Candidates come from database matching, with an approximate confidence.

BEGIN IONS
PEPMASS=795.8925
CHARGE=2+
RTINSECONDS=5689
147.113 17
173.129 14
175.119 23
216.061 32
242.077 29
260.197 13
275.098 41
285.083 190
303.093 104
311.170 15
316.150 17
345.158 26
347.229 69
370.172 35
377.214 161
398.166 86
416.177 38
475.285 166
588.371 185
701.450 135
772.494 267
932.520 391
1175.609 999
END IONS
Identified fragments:
y1+ 147.113
y2+ 260.197
y3+ 347.229
y4+ 475.285
y5+ 588.371
y6+ 701.450
y7+ 772.494
y8+ 932.520
y10+ 1175.609
b2+ 216.061
b3+ 303.093
b4+ 416.177
b3-H2O+ 285.083
b4-H2O+ 398.166
a3+ 275.098
internal DSI 316.150
internal C(+57.02)AL 345.158
Suggested sequence: (+43.01)-GDSIDQC(+57.02)ALIQSIK [0.85]
Formula: C65H111N19O25S
Mass error: -0.9 ppm
Backbone bonds with an ion: 11 of 13
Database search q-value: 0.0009
Taxon: Homo sapiens
Order not fixed by the main ion series: G1-D2, D5-Q6

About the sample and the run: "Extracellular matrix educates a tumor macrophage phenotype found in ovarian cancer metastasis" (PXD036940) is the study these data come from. The biological material was derived from Homo sapiens. Sample details: clinical group: ovarian cancer metastasis; extract: ECM enrichment, urea solubilization, trypsin digest. The protein sample was treated with trypsin for digestion. Instrument of acquisition: Q Exactive.